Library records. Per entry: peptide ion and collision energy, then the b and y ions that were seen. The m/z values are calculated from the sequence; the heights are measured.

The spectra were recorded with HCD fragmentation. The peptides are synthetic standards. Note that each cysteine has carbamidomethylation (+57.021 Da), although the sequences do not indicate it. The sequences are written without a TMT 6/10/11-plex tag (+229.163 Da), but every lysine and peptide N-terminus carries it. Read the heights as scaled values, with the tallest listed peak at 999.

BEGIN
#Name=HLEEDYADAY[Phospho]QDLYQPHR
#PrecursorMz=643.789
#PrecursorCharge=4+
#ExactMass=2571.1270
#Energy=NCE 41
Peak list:
• m/z 137.082, Int. 100 [y3+++]
• m/z 175.119, Int. 519 [y1]
• m/z 184.118, Int. 50 [b1++]
• m/z 205.119, Int. 60 [y3++]
• m/z 240.660, Int. 60 [b2++]
• m/z 305.182, Int. 240 [b3++]
• m/z 312.178, Int. 150 [y2]
• m/z 367.229, Int. 859 [b1]
• m/z 369.703, Int. 170 [b4++]
• m/z 409.231, Int. 999 [y3]
• m/z 427.216, Int. 779 [b5++]
• m/z 480.313, Int. 350 [b2]
• m/z 508.748, Int. 140 [b6++]
• m/z 537.289, Int. 230 [y4]
• m/z 544.267, Int. 60 [b7++]
• m/z 601.780, Int. 260 [b8++]
• m/z 609.356, Int. 250 [b3]
• m/z 637.299, Int. 20 [b9++]
• m/z 700.353, Int. 340 [y5]
• m/z 738.398, Int. 110 [b4]
• m/z 813.437, Int. 150 [y6]
• m/z 853.425, Int. 490 [b5]
• m/z 928.464, Int. 140 [y7]
• m/z 1016.489, Int. 60 [b6]
• m/z 1056.522, Int. 60 [y8]
• m/z 1087.526, Int. 40 [b7]
• m/z 1202.553, Int. 60 [b8]
• m/z 1273.590, Int. 20 [b9]
• m/z 1299.552, Int. 10 [y9]
END

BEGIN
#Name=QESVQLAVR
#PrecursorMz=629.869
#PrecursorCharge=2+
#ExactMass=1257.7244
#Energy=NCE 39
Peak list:
• m/z 175.119, Int. 999 [y1]
• m/z 274.187, Int. 80 [y2]
• m/z 345.224, Int. 110 [y3]
• m/z 358.229, Int. 340 [b1]
• m/z 487.271, Int. 260 [b2]
• m/z 574.303, Int. 400 [b3]
• m/z 586.367, Int. 70 [y5]
• m/z 673.372, Int. 400 [b4]
• m/z 685.436, Int. 60 [y6]
• m/z 772.468, Int. 240 [y7]
• m/z 801.430, Int. 569 [b5]
• m/z 901.510, Int. 160 [y8]
• m/z 914.514, Int. 180 [b6]
• m/z 985.552, Int. 160 [b7]
END

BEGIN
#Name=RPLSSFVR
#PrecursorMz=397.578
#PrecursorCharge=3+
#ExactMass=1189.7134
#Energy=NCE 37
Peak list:
• m/z 175.119, Int. 999 [y1]
• m/z 193.639, Int. 190 [b1++]
• m/z 242.166, Int. 30 [b2++]
• m/z 274.187, Int. 220 [y2]
• m/z 298.708, Int. 40 [b3++]
• m/z 342.224, Int. 70 [b4++]
• m/z 385.740, Int. 569 [b5++]
• m/z 403.232, Int. 60 [y7++]
• m/z 421.256, Int. 300 [y3]
• m/z 459.274, Int. 410 [b6++]
• m/z 483.324, Int. 10 [b2]
• m/z 508.288, Int. 599 [y4]
• m/z 508.808, Int. 120 [b7++]
• m/z 595.320, Int. 949 [y5]
• m/z 683.440, Int. 10 [b4]
• m/z 708.404, Int. 180 [y6]
• m/z 770.472, Int. 140 [b5]
• m/z 805.457, Int. 460 [y7]
• m/z 917.541, Int. 90 [b6]
END

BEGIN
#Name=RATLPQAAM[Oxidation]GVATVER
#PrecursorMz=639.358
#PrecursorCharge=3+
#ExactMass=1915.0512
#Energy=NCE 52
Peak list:
• m/z 175.119, Int. 999 [y1]
• m/z 193.639, Int. 230 [b1++]
• m/z 229.158, Int. 40 [b2++]
• m/z 279.682, Int. 280 [b3++]
• m/z 304.162, Int. 120 [y2]
• m/z 336.224, Int. 190 [b4++]
• m/z 384.750, Int. 500 [b5++]
• m/z 386.271, Int. 230 [b1]
• m/z 403.230, Int. 210 [y3]
• m/z 448.779, Int. 699 [b6++]
• m/z 457.308, Int. 90 [b2]
• m/z 484.298, Int. 280 [b7++]
• m/z 504.278, Int. 120 [y4]
• m/z 519.817, Int. 140 [b8++]
• m/z 558.356, Int. 260 [b3]
• m/z 575.315, Int. 280 [y5]
• m/z 593.334, Int. 20 [b9++]
• m/z 671.440, Int. 290 [b4]
• m/z 674.383, Int. 70 [y6]
• m/z 730.382, Int. 10 [y14++]
• m/z 731.405, Int. 290 [y7]
• m/z 768.493, Int. 50 [b5]
• m/z 896.552, Int. 120 [b6]
• m/z 967.589, Int. 40 [b7]
• m/z 1038.626, Int. 10 [b8]
END

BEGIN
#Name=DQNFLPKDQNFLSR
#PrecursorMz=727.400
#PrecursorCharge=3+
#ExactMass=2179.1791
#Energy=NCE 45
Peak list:
• m/z 175.119, Int. 509 [y1]
• m/z 262.151, Int. 130 [y2]
• m/z 345.197, Int. 649 [b1]
• m/z 440.220, Int. 20 [y7++]
• m/z 473.256, Int. 420 [b2]
• m/z 522.303, Int. 100 [y4]
• m/z 587.299, Int. 999 [b3]
• m/z 636.346, Int. 70 [y5]
• m/z 651.385, Int. 40 [b7++]
• m/z 667.375, Int. 160 [y9++]
• m/z 708.898, Int. 120 [b8++]
• m/z 734.367, Int. 579 [b4]
• m/z 764.405, Int. 559 [y6]
• m/z 772.927, Int. 40 [b9++]
• m/z 829.949, Int. 80 [b10++]
• m/z 847.451, Int. 290 [b5]
• m/z 879.432, Int. 80 [y7]
• m/z 944.504, Int. 20 [b6]
• m/z 1333.743, Int. 120 [y9]
END

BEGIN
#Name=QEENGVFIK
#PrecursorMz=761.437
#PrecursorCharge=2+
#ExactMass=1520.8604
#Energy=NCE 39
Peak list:
• m/z 358.229, Int. 899 [b1]
• m/z 376.276, Int. 929 [y1]
• m/z 487.271, Int. 609 [b2]
• m/z 489.360, Int. 340 [y2]
• m/z 616.314, Int. 470 [b3]
• m/z 636.428, Int. 340 [y3]
• m/z 730.357, Int. 509 [b4]
• m/z 787.378, Int. 999 [b5]
• m/z 886.447, Int. 400 [b6]
• m/z 906.561, Int. 90 [y6]
• m/z 1033.515, Int. 170 [b7]
END

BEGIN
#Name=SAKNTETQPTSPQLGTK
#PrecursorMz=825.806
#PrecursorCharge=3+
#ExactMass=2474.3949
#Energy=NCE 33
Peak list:
• m/z 317.202, Int. 110 [b1]
• m/z 373.252, Int. 50 [b3++]
• m/z 376.276, Int. 390 [y1]
• m/z 388.239, Int. 80 [b2]
• m/z 430.274, Int. 100 [b4++]
• m/z 436.774, Int. 110 [y6++]
• m/z 477.323, Int. 240 [y2]
• m/z 480.290, Int. 20 [y7++]
• m/z 480.798, Int. 130 [b5++]
• m/z 530.814, Int. 10 [y8++]
• m/z 534.345, Int. 999 [y3]
• m/z 545.319, Int. 609 [b6++]
• m/z 579.340, Int. 40 [y9++]
• m/z 595.843, Int. 500 [b7++]
• m/z 643.369, Int. 20 [y10++]
• m/z 647.429, Int. 679 [y4]
• m/z 659.872, Int. 969 [b8++]
• m/z 708.398, Int. 50 [b9++]
• m/z 758.922, Int. 130 [b10++]
• m/z 775.488, Int. 160 [y5]
• m/z 802.438, Int. 100 [b11++]
• m/z 859.540, Int. 120 [b4]
• m/z 872.540, Int. 799 [y6]
• m/z 914.994, Int. 30 [b13++]
• m/z 959.572, Int. 230 [y7]
• m/z 960.588, Int. 180 [b5]
• m/z 971.536, Int. 10 [b14++]
• m/z 1050.571, Int. 50 [b16++]
• m/z 1060.620, Int. 90 [y8]
• m/z 1089.630, Int. 230 [b6]
• m/z 1157.673, Int. 320 [y9]
• m/z 1190.678, Int. 150 [b7]
• m/z 1318.737, Int. 240 [b8]
• m/z 1386.779, Int. 20 [y11]
• m/z 1516.837, Int. 20 [b10]
• m/z 1603.869, Int. 10 [b11]
END

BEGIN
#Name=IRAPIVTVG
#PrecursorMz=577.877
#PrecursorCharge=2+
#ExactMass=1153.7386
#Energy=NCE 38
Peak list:
• m/z 175.108, Int. 250 [y2]
• m/z 276.155, Int. 60 [y3]
• m/z 334.226, Int. 100 [b4++]
• m/z 343.254, Int. 30 [b1]
• m/z 390.768, Int. 360 [b5++]
• m/z 440.303, Int. 549 [b6++]
• m/z 490.826, Int. 999 [b7++]
• m/z 499.355, Int. 70 [b2]
• m/z 540.361, Int. 210 [b8++]
• m/z 570.393, Int. 40 [b3]
• m/z 585.361, Int. 10 [y6]
• m/z 780.529, Int. 160 [b5]
• m/z 812.499, Int. 20 [y8]
• m/z 879.598, Int. 150 [b6]
• m/z 980.645, Int. 160 [b7]
END

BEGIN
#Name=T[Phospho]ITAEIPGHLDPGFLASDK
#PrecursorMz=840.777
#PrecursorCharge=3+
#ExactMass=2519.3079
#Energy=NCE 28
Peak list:
• m/z 376.276, Int. 260 [y1]
• m/z 411.184, Int. 90 [b1]
• m/z 532.303, Int. 200 [y8++]
• m/z 578.335, Int. 130 [y3]
• m/z 615.310, Int. 380 [b9++]
• m/z 649.372, Int. 260 [y4]
• m/z 671.852, Int. 220 [b10++]
• m/z 714.888, Int. 90 [y11++]
• m/z 729.366, Int. 999 [b11++]
• m/z 762.456, Int. 150 [y5]
• m/z 791.925, Int. 559 [y13++]
• m/z 825.396, Int. 180 [b5]
• m/z 848.467, Int. 110 [y14++]
• m/z 879.937, Int. 80 [b14++]
• m/z 936.479, Int. 140 [b15++]
• m/z 938.480, Int. 480 [b6]
• m/z 966.546, Int. 50 [y7]
• m/z 971.997, Int. 40 [b16++]
• m/z 1055.573, Int. 50 [y18++]
• m/z 1063.599, Int. 849 [y8]
• m/z 1092.554, Int. 100 [b8]
• m/z 1178.625, Int. 260 [y9]
• m/z 1291.710, Int. 90 [y10]
END

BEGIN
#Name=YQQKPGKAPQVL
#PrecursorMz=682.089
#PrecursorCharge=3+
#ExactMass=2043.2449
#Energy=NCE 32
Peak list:
• m/z 231.170, Int. 52 [y2]
• m/z 393.234, Int. 189 [b1]
• m/z 456.282, Int. 207 [y4]
• m/z 503.808, Int. 999 [b4++]
• m/z 519.829, Int. 86 [y8++]
• m/z 521.292, Int. 86 [b2]
• m/z 527.319, Int. 52 [y5]
• m/z 552.334, Int. 17 [b5++]
• m/z 580.845, Int. 34 [b6++]
• m/z 649.351, Int. 121 [b3]
• m/z 698.458, Int. 172 [y9++]
• m/z 759.474, Int. 207 [b7++]
• m/z 762.487, Int. 121 [y10++]
• m/z 794.993, Int. 310 [b8++]
• m/z 826.517, Int. 241 [y11++]
• m/z 884.577, Int. 34 [y6]
• m/z 907.548, Int. 155 [b10++]
• m/z 941.598, Int. 52 [y7]
• m/z 1006.609, Int. 86 [b4]
• m/z 1038.651, Int. 448 [y8]
END